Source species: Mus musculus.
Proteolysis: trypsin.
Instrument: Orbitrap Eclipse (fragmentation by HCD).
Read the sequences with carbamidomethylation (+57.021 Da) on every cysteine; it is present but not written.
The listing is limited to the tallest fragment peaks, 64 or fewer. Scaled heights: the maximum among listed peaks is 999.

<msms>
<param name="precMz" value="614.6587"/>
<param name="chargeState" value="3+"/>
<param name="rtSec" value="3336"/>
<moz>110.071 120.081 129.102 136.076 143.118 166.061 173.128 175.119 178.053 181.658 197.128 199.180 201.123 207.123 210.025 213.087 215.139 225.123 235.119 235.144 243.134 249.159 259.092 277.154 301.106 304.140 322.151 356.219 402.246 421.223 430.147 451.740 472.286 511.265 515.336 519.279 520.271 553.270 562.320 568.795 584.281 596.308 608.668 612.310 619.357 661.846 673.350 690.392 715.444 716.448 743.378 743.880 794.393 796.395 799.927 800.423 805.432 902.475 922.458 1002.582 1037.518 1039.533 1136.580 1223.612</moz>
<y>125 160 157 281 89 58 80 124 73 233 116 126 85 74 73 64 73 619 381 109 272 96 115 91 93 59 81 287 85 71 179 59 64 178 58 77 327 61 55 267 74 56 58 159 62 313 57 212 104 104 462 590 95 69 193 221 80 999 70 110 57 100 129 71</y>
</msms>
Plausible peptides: {"[Carbamyl]-SILYVSPHPDAFPSLR": 0.80}
Precursor neutral mass: 1840.954 Da
Annotation: y8 902.475, y13(2+)+i 743.880, y13(2+) 743.378, PH internal 235.119, b4 520.271, y12(2+) 661.846, immonium Y 136.076, y10(2+) 568.795, y14(2+)+i 800.423, y6 690.392, y14(2+) 799.927, y9-H2O(2+) 511.265, immonium F 120.081, b11(2+) 612.310, y10 1136.580, immonium H 110.071, y1 175.119, y9 1039.533, LY-CO internal 249.159, LY internal 277.154, SL internal 201.123, SPH internal 322.151, SL-CO internal 173.128, y7 805.432, b9(2+) 519.279, PH-CO internal 207.123, b11 1223.612, VSPH internal 421.223, PD internal 213.087, y4 472.286, b5 619.357, y8(2+) 451.740, SPH-H2O internal 304.140